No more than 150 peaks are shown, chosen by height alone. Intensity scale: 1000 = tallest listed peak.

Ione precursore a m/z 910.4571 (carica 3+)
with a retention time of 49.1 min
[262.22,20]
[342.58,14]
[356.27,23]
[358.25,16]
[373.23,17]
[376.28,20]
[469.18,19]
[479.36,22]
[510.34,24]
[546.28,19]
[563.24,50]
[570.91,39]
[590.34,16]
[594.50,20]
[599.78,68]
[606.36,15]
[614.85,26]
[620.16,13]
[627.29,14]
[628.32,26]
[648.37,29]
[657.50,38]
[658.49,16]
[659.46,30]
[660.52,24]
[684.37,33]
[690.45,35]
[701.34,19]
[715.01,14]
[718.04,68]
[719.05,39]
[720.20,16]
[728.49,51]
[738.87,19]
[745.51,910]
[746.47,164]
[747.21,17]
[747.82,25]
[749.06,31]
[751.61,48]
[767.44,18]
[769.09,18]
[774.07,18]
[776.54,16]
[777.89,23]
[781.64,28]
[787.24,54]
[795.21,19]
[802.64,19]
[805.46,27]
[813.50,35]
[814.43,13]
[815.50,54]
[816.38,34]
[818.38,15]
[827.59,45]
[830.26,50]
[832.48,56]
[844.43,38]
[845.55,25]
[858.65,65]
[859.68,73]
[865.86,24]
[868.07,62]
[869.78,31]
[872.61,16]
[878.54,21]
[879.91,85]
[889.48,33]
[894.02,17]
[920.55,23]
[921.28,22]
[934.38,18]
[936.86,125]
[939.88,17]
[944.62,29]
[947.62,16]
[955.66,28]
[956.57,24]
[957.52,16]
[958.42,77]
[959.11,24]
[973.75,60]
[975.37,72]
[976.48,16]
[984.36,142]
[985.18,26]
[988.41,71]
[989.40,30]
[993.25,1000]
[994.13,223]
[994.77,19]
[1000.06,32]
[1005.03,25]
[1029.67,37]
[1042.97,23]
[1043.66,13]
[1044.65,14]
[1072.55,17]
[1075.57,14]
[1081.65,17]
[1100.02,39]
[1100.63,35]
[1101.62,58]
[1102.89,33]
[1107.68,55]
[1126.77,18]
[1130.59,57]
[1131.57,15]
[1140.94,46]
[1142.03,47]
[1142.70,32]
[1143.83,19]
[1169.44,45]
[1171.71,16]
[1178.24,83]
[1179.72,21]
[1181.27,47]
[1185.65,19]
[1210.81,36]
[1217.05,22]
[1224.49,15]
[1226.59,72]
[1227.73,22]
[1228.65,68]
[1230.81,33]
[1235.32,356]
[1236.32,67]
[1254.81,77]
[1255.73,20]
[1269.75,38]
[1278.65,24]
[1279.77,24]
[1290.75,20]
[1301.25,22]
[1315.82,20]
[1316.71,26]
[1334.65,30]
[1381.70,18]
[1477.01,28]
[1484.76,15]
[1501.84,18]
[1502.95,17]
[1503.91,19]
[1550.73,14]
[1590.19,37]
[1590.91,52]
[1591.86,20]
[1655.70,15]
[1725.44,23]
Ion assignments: 648.37 is y5 | 659.46 is b6 | 745.51 is y6 | 746.47 is y6 iso1 | 751.61 is y14^2 | 815.50 is b8 | 816.38 is b8 iso1 | 879.91 is b19^2 | 936.86 is b20^2 | 984.36 is b21-H2O^2 | 993.25 is b21^2 | 1178.24 is b24^2 | 1179.72 is y11-H2O | 1228.65 is b13 | 1254.81 is y12 | 1255.73 is y12 iso1 | 1301.25 is y26^2
Candidate: KAEC[+57.0215]AVGVAAAISSC[+57.0215]GGPANIPC[+57.0215]IISR
Confidence: 99%
Close rivals: none found
Modifications: carbamidomethylation on C4, carbamidomethylation on C15 and carbamidomethylation on C23 | Precursor mass error: +1.3 ppm | Intensity explained: 40% | Cleavages seen: 10 of 26 | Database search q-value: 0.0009 | Organism: Acanthamoeba castellanii

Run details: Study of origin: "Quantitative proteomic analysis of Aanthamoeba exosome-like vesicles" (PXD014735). The sample analysed here came from Acanthamoeba castellanii. Experimental condition: strain: ATCC 30010; material: extracellular vesicles from culture supernatant; medium: PYG medium (proteose peptone yeast extract glucose); extract: exosome-like vesicle protein, trypsin digest, desalted. The proteins underwent trypsin digestion. The mass spectrometer used was LTQ Orbitrap, with CID as the fragmentation method. Low-resolution MS/MS; allow 0.5 m/z on fragment masses.